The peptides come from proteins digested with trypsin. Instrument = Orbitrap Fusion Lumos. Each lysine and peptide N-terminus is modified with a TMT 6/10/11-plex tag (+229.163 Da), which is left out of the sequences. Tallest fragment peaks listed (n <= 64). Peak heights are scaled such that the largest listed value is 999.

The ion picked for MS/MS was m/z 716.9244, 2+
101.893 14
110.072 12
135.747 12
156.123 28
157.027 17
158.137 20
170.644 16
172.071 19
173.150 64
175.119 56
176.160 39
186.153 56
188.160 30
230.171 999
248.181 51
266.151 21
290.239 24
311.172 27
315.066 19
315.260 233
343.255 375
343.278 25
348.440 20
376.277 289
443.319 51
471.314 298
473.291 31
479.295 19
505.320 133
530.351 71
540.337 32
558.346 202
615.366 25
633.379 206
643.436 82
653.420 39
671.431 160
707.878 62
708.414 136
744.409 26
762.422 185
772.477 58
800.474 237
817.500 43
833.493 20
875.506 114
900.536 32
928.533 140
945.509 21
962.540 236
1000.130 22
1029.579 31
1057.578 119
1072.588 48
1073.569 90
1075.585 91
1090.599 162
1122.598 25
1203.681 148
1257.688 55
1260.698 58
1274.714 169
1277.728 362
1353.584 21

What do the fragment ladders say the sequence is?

The uncharged mass of the precursor at m/z 716.9244 (2+) is 1431.834 Da.

y-ion series, C-terminus onward, starting at 19.018 (water plus a proton):
y1 376.277: +357.259 = K(+229.16)
y2 505.320: +129.043 = E
y3 633.379: +128.059 = Q
y4 762.422: +129.043 = E
y5 875.506: +113.084 = L/I
y6 962.540: +87.034 = S
y7 1090.599: +128.059 = Q
Spacing between the final y ion and MH+: 342.24 = L/I with the terminal +229.16

b series | from N-terminus | start H+ (1.007):
b1 343.255: +342.248 = L/I with the terminal +229.16
b2 471.314: +128.059 = Q
b3 558.346: +87.032 = S
b4 671.431: +113.085 = L/I
b5 800.474: +129.043 = E
b6 928.533: +128.059 = Q
b7 1057.578: +129.045 = E
Whole peptide (MH+, less water) minus the last b ion: 357.25 = K(+229.16)

Peptide matched to the spectrum: LQSLEQEK, computed mass 1431.834 Da. The steps do not tell L from I, so the letters chosen there are not shown by the ladders.

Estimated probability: 98%
Explained peaks:
| m/z | ion |
|---|---|
| 230.171 | intact tag |
| 315.260 | a1 |
| 343.255 | b1 |
| 376.277 | y1 |
| 443.319 | a2 |
| 471.314 | b2 |
| 505.320 | y2 |
| 530.351 | a3 |
| 540.337 | b3-H2O |
| 558.346 | b3 |
| 615.366 | y3-H2O |
| 633.379 | y3 |
| 643.436 | a4 |
| 653.420 | b4-H2O |
| 671.431 | b4 |
| 708.414 | parent-NH3^2 |
| 744.409 | y4-H2O |
| 762.422 | y4 |
| 772.477 | a5 |
| 800.474 | b5 |
| 875.506 | y5 |
| 900.536 | a6 |
| 928.533 | b6 |
| 945.509 | y6-NH3 |
| 962.540 | y6 |
| 1029.579 | a7 |
| 1057.578 | b7 |
| 1072.588 | y7-H2O |
| 1073.569 | y7-NH3 |
| 1090.599 | y7 |